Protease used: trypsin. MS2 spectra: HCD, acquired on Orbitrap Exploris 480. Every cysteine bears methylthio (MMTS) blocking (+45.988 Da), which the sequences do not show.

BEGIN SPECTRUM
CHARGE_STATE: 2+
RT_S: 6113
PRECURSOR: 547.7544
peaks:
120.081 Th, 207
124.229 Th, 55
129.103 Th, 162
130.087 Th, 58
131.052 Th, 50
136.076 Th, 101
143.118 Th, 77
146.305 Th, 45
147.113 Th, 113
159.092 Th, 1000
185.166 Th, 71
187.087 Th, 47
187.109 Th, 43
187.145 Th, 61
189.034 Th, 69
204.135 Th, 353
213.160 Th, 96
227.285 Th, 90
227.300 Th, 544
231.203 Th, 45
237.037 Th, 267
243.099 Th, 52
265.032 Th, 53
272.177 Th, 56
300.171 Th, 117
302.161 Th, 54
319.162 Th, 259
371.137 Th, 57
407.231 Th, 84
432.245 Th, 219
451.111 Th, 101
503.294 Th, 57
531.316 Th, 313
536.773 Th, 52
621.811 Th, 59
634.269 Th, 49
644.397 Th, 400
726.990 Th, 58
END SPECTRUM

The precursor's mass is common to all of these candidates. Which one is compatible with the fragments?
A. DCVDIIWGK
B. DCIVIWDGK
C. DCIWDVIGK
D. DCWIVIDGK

D, peptide DCWIVIDGK.

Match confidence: almost certain, 99%
Annotated peaks:
129.103 y1-H2O+
130.087 y1-NH3+
147.113 y1+
159.092 imm(W)
185.166 IV-CO internal
187.109 y2-NH3+
204.135 y2+
213.160 IV internal
237.037 a2+
265.032 b2+
272.177 WI-CO internal
300.171 WI internal
319.162 y3+
407.231 y7-NH3++
432.245 y4+
451.111 b3+
531.316 y5+
644.397 y6+